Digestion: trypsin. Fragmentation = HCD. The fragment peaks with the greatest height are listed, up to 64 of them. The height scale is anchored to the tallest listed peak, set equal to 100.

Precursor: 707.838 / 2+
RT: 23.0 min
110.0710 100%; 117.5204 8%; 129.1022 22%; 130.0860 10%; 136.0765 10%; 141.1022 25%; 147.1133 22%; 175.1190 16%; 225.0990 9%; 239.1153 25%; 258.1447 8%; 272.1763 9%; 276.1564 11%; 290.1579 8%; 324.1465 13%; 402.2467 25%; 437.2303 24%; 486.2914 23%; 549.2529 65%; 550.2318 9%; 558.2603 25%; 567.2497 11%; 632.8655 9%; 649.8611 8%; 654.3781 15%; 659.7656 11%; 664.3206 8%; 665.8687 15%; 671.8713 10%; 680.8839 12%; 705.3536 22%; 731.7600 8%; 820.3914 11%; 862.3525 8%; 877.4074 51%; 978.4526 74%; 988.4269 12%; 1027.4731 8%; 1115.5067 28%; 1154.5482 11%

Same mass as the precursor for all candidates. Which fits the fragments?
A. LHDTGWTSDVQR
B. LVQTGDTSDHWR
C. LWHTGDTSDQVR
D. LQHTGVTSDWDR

C, sequence LWHTGDTSDQVR.

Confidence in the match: 99%
Fragment assignments:
- 110.0710: immonium H
- 175.1190: y1
- 239.1153: int(HT)
- 272.1763: a2
- 324.1465: int(WH)
- 402.2467: y3
- 437.2303: b3
- 549.2529: y10-H2O^2
- 558.2603: y10^2
- 705.3536: y6
- 820.3914: y7
- 877.4074: y8
- 978.4526: y9
- 1115.5067: y10